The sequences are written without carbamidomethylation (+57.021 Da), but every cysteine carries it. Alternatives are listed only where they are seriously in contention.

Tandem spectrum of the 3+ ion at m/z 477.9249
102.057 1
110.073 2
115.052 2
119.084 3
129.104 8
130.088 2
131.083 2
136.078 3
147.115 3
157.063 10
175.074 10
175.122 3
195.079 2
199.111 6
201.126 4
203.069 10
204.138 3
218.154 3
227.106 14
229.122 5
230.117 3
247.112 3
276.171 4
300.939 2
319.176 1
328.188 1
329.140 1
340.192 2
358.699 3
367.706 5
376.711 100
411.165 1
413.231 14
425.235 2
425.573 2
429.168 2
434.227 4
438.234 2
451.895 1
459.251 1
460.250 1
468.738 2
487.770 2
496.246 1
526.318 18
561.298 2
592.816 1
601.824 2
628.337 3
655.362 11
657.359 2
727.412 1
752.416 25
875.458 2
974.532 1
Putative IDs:
1. TQEVVADKVDEAK (90%)
Mods: none
Molecular formula: C60H102N16O24
Calculated mass: 1430.7253 Da
Error: +19.2 ppm
Cleavages seen: 7 of 12
Specificity: one end was not made by the enzyme
What each peak is: 102.057 imm E, 129.104 y1-18, 130.088 y1-17, 147.115 y1, 201.126 y2-17, 218.154 y2, 230.117 b2, 438.234 y8^2, 487.770 y9^2, 561.298 y5, 592.816 y11-18^2, 601.824 y11^2, 628.337 b6, 875.458 y8, 974.532 y9

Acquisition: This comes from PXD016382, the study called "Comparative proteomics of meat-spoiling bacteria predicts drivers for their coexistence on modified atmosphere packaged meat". The sample: material: bacterial cells; medium: meat simulation medium; time: exponential growth phase. Digestion: trypsin. Instrument: Q Exactive HF-X (fragmentation by HCD).